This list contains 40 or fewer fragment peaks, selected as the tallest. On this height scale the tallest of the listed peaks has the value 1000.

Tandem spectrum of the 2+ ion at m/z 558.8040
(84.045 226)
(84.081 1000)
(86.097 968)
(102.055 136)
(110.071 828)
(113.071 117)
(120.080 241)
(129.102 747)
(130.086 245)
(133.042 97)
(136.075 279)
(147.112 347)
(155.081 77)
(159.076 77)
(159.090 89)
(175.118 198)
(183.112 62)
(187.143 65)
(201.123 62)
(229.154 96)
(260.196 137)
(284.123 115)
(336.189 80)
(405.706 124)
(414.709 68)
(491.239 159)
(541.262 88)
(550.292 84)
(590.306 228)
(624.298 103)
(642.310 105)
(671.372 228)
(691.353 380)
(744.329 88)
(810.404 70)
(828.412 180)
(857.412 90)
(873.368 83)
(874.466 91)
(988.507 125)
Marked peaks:
  84.045 imm E-H2O
  84.081 imm K-NH3
  86.097 imm L/I
  102.055 imm E
  129.102 y1-H2O
  130.086 y1-NH3
  147.112 y1
  159.090 imm W
  260.196 y2
  336.189 y5-NH3++
  550.292 precursor-NH3++
  671.372 y5-NH3
  744.329 b6
  857.412 b7
  874.466 y7
  988.507 y8
Assignment: KNGEEWLIK (very high)
Monoisotopic mass: 1115.5975 Da | Precursor error: -3.6 ppm | Matched intensity: 55% | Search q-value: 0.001 | Order not shown by the fragments: G3-W6

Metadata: The specimen is from Mytilus edulis. The sample: material: digestive gland mitochondria; extract: phosphoprotein enrichment; treatment: normoxic control. The digest was prepared with trypsin. Spectra from Q Exactive.